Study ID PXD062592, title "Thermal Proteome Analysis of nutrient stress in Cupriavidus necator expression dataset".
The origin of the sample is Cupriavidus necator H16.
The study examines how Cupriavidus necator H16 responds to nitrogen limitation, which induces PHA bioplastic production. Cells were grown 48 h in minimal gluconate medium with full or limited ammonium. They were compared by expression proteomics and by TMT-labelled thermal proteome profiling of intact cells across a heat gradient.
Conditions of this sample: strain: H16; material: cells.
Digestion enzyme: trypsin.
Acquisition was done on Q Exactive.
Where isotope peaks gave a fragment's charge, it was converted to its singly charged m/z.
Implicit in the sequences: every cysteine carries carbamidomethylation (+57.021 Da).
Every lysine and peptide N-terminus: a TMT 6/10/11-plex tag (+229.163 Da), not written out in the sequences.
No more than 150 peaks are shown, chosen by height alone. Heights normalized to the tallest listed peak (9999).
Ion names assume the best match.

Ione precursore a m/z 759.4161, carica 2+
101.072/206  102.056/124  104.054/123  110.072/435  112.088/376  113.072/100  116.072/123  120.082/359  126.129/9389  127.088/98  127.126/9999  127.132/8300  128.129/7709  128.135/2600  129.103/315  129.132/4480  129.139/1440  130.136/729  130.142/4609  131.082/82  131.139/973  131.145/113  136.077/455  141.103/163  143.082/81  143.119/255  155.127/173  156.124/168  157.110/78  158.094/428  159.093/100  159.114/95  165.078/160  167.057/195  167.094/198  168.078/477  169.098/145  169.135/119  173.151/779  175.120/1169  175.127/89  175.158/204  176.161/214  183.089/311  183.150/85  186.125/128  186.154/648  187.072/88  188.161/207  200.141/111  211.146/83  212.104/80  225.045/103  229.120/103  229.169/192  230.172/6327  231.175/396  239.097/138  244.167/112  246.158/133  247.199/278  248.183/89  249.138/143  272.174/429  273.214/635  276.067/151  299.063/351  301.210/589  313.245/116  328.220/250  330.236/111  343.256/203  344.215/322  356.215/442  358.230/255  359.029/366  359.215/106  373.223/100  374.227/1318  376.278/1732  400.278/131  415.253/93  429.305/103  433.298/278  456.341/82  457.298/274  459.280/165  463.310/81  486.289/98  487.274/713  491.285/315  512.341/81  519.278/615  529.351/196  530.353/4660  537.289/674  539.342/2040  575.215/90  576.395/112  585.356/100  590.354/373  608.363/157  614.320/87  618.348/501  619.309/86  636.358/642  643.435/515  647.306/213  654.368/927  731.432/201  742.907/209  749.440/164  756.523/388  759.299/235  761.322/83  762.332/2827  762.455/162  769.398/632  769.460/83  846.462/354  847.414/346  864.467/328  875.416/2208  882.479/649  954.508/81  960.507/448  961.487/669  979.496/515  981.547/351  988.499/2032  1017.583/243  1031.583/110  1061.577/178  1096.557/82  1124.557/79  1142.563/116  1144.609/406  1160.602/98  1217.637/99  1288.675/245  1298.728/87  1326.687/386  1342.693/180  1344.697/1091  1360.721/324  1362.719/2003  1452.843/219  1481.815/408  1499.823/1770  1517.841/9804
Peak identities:
376.278,y1
433.298,y2
530.353,y3
643.435,y4
756.523,y5
1031.583,y7
1217.637,y9
301.210,b1
358.230,b2
487.274,b3
647.306,b4
762.332,b5
875.416,b6
988.499,b7
1142.563,b9
512.341,y3-H2O
1124.557,b9-H2O
273.214,a1
330.236,a2
459.280,a3
619.309,a4
960.507,a7
1517.841,precursor
102.056,imm. E
230.172,whole tag
126.129,reporter
127.126,reporter
127.132,reporter
128.129,reporter
128.135,reporter
129.132,reporter
129.139,reporter
130.136,reporter
130.142,reporter
131.139,reporter
131.145,reporter
231.175,whole tag 13C
Ranking:
  AGECDLIPGK (fairly confident, 90%)
Molecular formula: C60[13C]8H114N14[15N]2O20S; Precursor mass error: -9.8 ppm; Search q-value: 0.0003; From protein: nitrate reductase (quinone) (narG, Q7WX72); Neutral mass: 1516.818 Da; Residues whose order the peaks leave open: none